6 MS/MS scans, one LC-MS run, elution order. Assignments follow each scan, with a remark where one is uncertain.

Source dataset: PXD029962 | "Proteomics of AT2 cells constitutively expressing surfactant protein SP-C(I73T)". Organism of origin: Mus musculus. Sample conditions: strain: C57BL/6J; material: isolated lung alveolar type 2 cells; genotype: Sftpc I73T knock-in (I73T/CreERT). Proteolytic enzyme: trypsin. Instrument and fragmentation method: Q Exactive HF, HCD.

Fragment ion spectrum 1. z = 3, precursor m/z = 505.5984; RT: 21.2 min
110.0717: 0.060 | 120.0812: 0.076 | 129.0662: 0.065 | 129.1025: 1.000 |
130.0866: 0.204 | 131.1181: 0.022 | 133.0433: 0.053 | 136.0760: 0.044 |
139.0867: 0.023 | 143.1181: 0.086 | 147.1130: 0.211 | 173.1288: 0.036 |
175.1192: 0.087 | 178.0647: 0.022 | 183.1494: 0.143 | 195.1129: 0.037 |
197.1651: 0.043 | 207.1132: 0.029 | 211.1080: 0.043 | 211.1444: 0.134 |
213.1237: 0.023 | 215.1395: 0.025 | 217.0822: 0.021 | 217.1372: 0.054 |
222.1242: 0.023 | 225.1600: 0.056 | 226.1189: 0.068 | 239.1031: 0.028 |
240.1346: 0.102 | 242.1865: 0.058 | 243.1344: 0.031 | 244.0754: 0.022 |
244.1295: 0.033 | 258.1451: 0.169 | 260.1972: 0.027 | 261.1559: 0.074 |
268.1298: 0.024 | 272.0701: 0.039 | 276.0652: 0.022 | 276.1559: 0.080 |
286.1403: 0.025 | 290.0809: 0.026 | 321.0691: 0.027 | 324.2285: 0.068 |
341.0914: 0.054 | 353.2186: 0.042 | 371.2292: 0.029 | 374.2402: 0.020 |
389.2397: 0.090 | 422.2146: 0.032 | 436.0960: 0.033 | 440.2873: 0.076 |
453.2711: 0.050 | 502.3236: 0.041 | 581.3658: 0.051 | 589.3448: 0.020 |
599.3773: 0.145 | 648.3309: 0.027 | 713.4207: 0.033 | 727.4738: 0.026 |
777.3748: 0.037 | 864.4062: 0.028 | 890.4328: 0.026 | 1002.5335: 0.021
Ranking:
1) LKE[Dehydrated]C[Carbamidomethyl]C[Carbamidomethyl]DKPLLEK - 60%
2) LKEC[Carbamidomethyl]C[Carbamidomethyl]D[Dehydrated]KPLLEK - 30%
Observed mass: 1513.773 Da
Annotated peaks under the best match: [(147.11, "y1"), (276.16, "y2"), (389.24, "y3"), (502.32, "y4"), (599.38, "y5"), (727.47, "y6"), (1002.53, "y8"), (242.19, "b2"), (353.22, "b3"), (129.10, "y1-H2O"), (130.09, "y1-NH3"), (258.15, "y2-H2O"), (371.23, "y3-H2O"), (581.37, "y5-H2O"), (225.16, "b2-NH3"), (324.23, "internal PLL"), (436.10, "internal C[Carbamidomethyl]C[Carbamidomethyl]D"), (453.27, "internal PLLE"), (133.04, "imm(C(cam))")]

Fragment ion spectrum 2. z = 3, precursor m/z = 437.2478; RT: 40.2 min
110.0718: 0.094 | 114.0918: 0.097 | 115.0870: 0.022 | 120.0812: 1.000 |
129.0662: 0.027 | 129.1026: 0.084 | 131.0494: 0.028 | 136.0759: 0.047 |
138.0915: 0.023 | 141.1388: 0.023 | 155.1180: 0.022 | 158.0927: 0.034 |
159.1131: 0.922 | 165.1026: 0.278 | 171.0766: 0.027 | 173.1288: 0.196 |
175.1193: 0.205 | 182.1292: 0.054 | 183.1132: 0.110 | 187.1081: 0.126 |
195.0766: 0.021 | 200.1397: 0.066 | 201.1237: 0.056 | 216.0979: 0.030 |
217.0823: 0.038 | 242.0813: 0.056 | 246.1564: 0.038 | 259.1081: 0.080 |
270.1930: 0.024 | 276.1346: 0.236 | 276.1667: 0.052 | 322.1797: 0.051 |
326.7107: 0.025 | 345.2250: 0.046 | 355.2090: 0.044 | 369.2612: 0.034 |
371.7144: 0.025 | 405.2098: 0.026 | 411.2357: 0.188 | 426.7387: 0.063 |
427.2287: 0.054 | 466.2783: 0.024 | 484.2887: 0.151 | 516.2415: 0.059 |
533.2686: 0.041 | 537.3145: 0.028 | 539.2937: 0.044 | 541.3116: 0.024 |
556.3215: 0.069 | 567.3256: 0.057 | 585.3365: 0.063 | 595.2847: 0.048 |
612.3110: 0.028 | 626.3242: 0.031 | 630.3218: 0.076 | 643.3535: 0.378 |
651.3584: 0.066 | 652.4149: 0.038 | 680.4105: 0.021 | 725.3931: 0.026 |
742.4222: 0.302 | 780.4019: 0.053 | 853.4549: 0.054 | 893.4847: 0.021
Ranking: none found
Observed mass: 1308.722 Da

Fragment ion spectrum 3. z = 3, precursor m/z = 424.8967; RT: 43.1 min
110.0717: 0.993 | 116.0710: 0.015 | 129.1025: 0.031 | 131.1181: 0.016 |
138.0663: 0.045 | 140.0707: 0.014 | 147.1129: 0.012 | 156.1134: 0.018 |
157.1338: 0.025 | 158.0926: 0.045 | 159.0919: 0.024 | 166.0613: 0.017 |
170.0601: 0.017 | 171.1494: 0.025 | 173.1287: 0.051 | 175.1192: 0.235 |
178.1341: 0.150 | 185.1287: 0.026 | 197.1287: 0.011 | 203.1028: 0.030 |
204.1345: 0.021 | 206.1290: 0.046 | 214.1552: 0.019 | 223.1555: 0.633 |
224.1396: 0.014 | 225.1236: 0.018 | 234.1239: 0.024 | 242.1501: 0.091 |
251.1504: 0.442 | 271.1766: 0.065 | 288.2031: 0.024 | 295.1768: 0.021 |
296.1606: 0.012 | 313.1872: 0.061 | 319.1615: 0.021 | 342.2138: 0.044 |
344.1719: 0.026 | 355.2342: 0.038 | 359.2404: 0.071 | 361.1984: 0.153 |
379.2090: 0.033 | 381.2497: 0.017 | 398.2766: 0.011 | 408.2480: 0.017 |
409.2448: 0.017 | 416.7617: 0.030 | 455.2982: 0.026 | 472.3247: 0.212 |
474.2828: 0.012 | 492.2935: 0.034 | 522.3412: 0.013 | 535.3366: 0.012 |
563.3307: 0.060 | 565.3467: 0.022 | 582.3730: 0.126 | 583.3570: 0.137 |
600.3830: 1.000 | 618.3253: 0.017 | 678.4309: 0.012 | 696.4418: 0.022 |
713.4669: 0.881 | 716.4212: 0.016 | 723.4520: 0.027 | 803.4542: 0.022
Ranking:
1) TVDGPSGK[Carbamidomethyl]LWR - 40%
2) something unlisted - 60%
Observed mass: 1271.668 Da
Annotated peaks: [(175.12, "y1"), (361.20, "y2"), (474.28, "y3"), (716.42, "y5"), (803.45, "y6"), (158.09, "y1-NH3"), (344.17, "y2-NH3"), (173.13, "a2"), (159.09, "imm(W)")]

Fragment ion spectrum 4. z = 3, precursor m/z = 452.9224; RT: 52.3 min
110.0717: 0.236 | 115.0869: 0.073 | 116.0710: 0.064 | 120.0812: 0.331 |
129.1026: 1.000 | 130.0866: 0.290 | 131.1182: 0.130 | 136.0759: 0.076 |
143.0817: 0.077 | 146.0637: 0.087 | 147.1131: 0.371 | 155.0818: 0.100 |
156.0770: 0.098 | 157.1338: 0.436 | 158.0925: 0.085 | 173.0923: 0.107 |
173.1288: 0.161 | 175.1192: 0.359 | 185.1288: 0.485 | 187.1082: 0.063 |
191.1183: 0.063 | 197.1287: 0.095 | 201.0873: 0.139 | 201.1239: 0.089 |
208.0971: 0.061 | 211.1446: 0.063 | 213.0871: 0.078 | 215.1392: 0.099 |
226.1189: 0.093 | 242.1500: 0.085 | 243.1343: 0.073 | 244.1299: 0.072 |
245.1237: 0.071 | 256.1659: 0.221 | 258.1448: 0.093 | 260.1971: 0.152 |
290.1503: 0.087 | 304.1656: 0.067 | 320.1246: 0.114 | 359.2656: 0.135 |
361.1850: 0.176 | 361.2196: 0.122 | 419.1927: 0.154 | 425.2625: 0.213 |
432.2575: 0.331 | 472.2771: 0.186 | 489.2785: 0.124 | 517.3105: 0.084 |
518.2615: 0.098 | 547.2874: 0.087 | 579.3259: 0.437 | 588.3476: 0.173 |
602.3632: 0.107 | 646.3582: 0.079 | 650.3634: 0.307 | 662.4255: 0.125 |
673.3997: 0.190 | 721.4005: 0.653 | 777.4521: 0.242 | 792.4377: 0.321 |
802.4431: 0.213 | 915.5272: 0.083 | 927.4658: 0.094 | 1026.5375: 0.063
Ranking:
1) LQAEIEALKGQ[Deamidated]R - 90%
Molecular formula: C58H101N17O20; Observed mass: 1355.745 Da; Stretches of unproven order: L1-Q2, A3-E4
Annotated peaks: [(175.12, "y1"), (304.17, "y2"), (361.19, "y3"), (489.28, "y4"), (602.36, "y5"), (673.40, "y6"), (802.44, "y7"), (915.53, "y8"), (242.15, "b2"), (158.09, "y1-NH3")]

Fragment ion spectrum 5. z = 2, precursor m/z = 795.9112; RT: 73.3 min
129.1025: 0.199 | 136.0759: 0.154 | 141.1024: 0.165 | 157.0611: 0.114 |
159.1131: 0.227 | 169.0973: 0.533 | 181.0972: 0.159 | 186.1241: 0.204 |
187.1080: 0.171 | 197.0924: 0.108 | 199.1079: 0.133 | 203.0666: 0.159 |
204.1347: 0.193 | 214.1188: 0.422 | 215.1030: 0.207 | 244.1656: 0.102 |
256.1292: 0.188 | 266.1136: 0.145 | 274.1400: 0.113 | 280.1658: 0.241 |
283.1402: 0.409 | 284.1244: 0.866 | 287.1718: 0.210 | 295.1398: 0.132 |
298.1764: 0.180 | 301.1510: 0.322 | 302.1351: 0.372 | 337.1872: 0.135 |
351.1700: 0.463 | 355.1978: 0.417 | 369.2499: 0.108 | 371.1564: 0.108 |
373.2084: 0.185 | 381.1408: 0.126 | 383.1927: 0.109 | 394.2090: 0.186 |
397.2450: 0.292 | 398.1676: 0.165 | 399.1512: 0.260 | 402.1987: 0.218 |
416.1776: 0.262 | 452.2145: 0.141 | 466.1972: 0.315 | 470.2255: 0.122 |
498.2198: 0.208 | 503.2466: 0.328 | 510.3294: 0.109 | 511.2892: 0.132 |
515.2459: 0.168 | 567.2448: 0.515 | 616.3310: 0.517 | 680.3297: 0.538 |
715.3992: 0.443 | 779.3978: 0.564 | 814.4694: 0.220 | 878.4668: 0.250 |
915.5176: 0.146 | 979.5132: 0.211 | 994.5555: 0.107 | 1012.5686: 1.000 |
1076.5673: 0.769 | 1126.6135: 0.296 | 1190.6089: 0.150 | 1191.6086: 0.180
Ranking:
1) VNSVN[Deamidated]PTVVLTDM[Oxidation]GK - 40%
2) VN[Deamidated]SVNPTVVLTDM[Oxidation]GK - 10%
3) something unlisted - 50%
Observed mass: 1589.808 Da
Annotated peaks under the best match: [(204.13, "y2"), (351.17, "y3"), (466.20, "y4"), (567.24, "y5"), (680.33, "y6"), (779.40, "y7"), (878.47, "y8"), (979.51, "y9"), (1076.57, "y10"), (214.12, "b2"), (301.15, "b3"), (515.25, "b5"), (129.10, "y1-H2O"), (187.11, "y2-NH3"), (287.17, "y3-CH4SO"), (402.20, "y4-CH4SO"), (503.25, "y5-CH4SO"), (616.33, "y6-CH4SO"), (715.40, "y7-CH4SO"), (814.47, "y8-CH4SO"), (915.52, "y9-CH4SO"), (1012.57, "y10-CH4SO"), (197.09, "b2-NH3"), (283.14, "b3-H2O"), (284.12, "b3-NH3"), (383.19, "b4-NH3"), (498.22, "b5-NH3"), (186.12, "a2"), (181.10, "internal PT-H2O"), (199.11, "internal PT"), (215.10, "internal VN[Deamidated]"), (280.17, "internal PTV-H2O"), (298.18, "internal PTV"), (302.14, "internal SVN[Deamidated]"), (397.25, "internal PTVV"), (416.18, "internal NSVN[Deamidated]"), (510.33, "internal PTVVL")]

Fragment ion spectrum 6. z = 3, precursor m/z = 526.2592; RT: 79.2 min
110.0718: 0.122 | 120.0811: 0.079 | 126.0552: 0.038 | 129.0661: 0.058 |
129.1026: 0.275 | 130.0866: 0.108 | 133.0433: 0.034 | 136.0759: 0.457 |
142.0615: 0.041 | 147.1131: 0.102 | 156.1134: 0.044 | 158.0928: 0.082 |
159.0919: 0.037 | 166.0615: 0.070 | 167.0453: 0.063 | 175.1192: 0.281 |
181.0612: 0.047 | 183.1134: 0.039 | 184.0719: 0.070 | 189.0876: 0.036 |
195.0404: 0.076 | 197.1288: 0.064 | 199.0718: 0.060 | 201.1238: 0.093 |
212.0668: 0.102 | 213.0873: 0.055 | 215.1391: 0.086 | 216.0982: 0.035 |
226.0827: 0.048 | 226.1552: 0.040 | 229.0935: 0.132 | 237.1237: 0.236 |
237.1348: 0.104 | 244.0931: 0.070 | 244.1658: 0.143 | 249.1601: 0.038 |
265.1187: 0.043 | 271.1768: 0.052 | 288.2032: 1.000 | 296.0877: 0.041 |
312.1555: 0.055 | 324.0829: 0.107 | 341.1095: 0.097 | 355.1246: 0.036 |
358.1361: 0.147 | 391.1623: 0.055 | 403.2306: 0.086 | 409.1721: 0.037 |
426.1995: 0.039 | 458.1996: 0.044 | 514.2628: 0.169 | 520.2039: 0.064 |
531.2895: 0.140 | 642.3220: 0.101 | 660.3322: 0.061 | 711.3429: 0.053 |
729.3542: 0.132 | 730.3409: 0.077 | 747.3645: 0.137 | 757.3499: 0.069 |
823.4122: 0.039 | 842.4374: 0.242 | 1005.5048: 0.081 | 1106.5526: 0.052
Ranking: none found
Observed mass: 1575.756 Da